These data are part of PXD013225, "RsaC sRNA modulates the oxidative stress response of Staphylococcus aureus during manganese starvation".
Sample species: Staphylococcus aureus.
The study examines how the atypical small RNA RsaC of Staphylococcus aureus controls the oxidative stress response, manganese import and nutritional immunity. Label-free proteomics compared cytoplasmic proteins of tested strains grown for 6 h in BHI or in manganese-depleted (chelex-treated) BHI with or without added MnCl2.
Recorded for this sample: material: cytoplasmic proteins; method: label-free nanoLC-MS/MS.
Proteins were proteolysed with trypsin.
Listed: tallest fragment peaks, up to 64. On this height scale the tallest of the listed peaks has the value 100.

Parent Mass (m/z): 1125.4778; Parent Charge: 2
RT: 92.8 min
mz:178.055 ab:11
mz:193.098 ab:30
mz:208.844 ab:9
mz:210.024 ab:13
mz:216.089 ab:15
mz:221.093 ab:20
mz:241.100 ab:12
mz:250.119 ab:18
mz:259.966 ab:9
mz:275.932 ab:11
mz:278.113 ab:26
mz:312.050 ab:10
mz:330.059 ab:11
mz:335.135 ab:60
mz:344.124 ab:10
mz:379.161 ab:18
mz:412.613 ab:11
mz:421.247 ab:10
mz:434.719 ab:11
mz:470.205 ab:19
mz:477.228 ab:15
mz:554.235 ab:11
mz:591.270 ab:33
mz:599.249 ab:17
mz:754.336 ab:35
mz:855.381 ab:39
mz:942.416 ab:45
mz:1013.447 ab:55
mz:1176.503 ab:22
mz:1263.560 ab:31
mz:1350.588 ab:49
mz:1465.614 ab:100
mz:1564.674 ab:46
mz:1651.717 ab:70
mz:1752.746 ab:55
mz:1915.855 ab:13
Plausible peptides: {"GYNYTSVDSSYASTYNDTNK": 0.99}
Molecular formula: C96H136N24O39
Cleavages seen: 15 of 19
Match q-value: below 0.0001
Neutral mass: 2248.941 Da
Residues the ladder does not order: G1-Y2, D17-K20
Annotated peaks:
- a2, 193.098
- b2, 221.093
- int YN-CO, 250.119
- int YN, 278.113
- b3, 335.135
- int NYT, 379.161
- y4, 477.228
- y5, 591.270
- b5, 599.249
- y6, 754.336
- y7, 855.381
- y8, 942.416
- y9, 1013.447
- y10, 1176.503
- y11, 1263.560
- y12, 1350.588
- y13, 1465.614
- y14, 1564.674
- y15, 1651.717
- y16, 1752.746
- y17, 1915.855